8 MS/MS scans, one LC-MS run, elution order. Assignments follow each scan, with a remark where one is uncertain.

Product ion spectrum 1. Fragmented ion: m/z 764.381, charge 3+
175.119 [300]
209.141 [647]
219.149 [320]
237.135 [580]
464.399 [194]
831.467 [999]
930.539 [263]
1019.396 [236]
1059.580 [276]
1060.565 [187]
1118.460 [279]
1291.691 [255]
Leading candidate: TFGHENM[Oxidation]GEVIEVGSGVEKVR via the M+1 peak
Certainty: very likely
Assignments: 175.119 (y1) | 831.467 (y8) | 930.539 (y9) | 1019.396 (b9) | 1059.580 (y10) | 1118.460 (b10)

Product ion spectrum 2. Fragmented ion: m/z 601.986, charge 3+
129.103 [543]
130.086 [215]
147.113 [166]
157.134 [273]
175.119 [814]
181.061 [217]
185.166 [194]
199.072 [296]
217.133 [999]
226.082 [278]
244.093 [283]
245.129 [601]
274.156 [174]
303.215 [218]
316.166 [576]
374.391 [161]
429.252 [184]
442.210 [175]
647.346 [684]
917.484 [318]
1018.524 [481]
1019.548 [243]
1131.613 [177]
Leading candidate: ENPFALLTGGGVSAGEKR via the M+1 peak
Certainty: very likely
Assignments: 175.119 (y1) | 226.082 (b2-H2O) | 244.093 (b2) | 303.215 (y2) | 316.166 (int. PFA) | 429.252 (int. PFAL) | 647.346 (y6) | 917.484 (y10) | 1018.524 (y11) | 1131.613 (y12)

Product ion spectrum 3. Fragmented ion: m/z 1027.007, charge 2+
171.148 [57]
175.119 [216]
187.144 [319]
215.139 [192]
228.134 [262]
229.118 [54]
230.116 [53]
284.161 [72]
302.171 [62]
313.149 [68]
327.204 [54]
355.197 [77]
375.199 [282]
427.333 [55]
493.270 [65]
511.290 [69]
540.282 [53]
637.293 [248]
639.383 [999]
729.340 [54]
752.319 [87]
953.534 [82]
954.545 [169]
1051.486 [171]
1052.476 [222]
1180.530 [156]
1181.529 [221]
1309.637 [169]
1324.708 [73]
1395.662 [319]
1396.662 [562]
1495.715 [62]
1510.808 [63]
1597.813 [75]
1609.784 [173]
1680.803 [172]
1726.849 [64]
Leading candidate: TLSAANVSKEWIDFDAER via the M+1 peak
Certainty: near certain
Assignments: 175.119 (y1) | 187.144 (a2) | 215.139 (b2) | 230.116 (int. SAA) | 284.161 (b3-H2O) | 302.171 (b3) | 355.197 (b4-H2O) | 375.199 (y3) | 540.282 (b6-H2O) | 637.293 (y5) | 752.319 (y6) | 1051.486 (y8) | 1180.530 (y9) | 1181.529 (y9 iso1) | 1395.662 (y11) | 1396.662 (y11 iso1)

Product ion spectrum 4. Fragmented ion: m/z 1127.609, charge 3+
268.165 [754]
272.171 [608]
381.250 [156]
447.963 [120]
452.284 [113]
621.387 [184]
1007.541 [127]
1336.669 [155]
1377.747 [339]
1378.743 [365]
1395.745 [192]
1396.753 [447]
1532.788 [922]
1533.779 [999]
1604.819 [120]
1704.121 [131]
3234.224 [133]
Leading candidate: LGSVASELLHSSTIPVALAPVGTAQQDDHVIPR via the M+2 peak
Certainty: toss-up
Assignments: 268.165 (int. PVA) | 272.171 (y2) | 381.250 (int. IPVA) | 452.284 (int. PVALA) | 621.387 (y5) | 1007.541 (b10) | 1336.669 (y12) | 1377.747 (b14-H2O) | 1378.743 (b14-H2O iso1) | 1395.745 (b14) | 1396.753 (b14 iso1) | 1532.788 (y14) | 1533.779 (y14 iso1)

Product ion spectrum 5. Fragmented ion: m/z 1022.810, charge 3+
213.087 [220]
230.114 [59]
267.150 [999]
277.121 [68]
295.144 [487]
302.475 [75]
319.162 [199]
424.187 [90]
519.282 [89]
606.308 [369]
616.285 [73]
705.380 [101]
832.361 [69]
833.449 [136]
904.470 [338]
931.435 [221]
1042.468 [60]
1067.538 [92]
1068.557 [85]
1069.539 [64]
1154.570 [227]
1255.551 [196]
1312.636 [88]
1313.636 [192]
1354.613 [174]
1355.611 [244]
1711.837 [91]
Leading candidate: FFEPAFYHTDVPDWGTSYAQVSSLGDK via the M+2 peak
Certainty: near certain
Assignments: 213.087 (int. PD) | 267.150 (a2) | 277.121 (int. FE) | 295.144 (b2) | 319.162 (y3) | 424.187 (b3) | 519.282 (y5) | 606.308 (y6) | 616.285 (int. PAFYH) | 705.380 (y7) | 833.449 (y8) | 904.470 (y9) | 1067.538 (y10) | 1154.570 (y11) | 1255.551 (b10) | 1312.636 (y13) | 1313.636 (y13 iso1) | 1354.613 (b11) | 1355.611 (b11 iso1)

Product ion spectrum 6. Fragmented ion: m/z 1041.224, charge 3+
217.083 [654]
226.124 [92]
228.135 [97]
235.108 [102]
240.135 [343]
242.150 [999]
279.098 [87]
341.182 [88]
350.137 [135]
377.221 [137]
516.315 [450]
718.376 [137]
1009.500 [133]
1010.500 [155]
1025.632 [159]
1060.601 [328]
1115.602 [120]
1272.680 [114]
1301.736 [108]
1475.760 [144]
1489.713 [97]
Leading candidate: GLAYDTSLAGWLLRPSFPDKTLSDLVER via the M+1 peak
Certainty: toss-up
Assignments: 217.083 (int. DT) | 235.108 (int. AY) | 242.150 (b3) | 279.098 (int. YD) | 341.182 (int. PDK) | 350.137 (int. AYD) | 516.315 (y4) | 718.376 (y6) | 1060.601 (y9) | 1272.680 (y11) | 1475.760 (y26 2+)

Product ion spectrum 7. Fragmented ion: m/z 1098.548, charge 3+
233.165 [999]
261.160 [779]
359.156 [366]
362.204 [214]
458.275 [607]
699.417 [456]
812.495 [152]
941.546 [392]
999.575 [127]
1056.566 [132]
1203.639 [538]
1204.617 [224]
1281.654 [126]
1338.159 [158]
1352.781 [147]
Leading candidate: LFTEQLDDWTLDGGRQVDFDELGALPVSR via the M+1 peak
Certainty: likely
Other contenders: LFTEQLDDWTLDGGRQ[Deamidated]VDFDELGALPVSR (long shot)
A deamidated peptide is hard to tell from a heavier isotope of the unmodified one.
Assignments (first sequence): 233.165 (a2) | 261.160 (b2) | 359.156 (int. TEQ) | 362.204 (b3) | 458.275 (y4) | 699.417 (y7) | 812.495 (y8) | 941.546 (y9) | 1056.566 (y10) | 1203.639 (y11)

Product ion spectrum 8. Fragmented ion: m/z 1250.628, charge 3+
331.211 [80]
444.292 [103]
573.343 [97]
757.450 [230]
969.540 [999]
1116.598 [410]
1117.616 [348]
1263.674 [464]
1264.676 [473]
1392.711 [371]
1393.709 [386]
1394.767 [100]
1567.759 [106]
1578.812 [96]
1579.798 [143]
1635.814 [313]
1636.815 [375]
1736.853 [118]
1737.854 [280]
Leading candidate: TFIGPEGPRPVSDDVETTLTGWEFFPDALELGVR via the M+2 peak
Certainty: very likely
Assignments: 331.211 (y3) | 444.292 (y4) | 573.343 (y5) | 757.450 (y7) | 969.540 (y9) | 1116.598 (y10) | 1263.674 (y11) | 1264.676 (y11 iso1) | 1392.711 (y12) | 1393.709 (y12 iso1) | 1567.759 (b15) | 1578.812 (y13) | 1635.814 (y14) | 1636.815 (y14 iso1) | 1736.853 (y15) | 1737.854 (b32 2+)

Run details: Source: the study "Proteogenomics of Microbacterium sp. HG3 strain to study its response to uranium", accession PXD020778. The sample was sourced from Microbacterium sp. Sample conditions: strain: HG3. Protein digestion was performed with trypsin. Instrument = Q Exactive HF.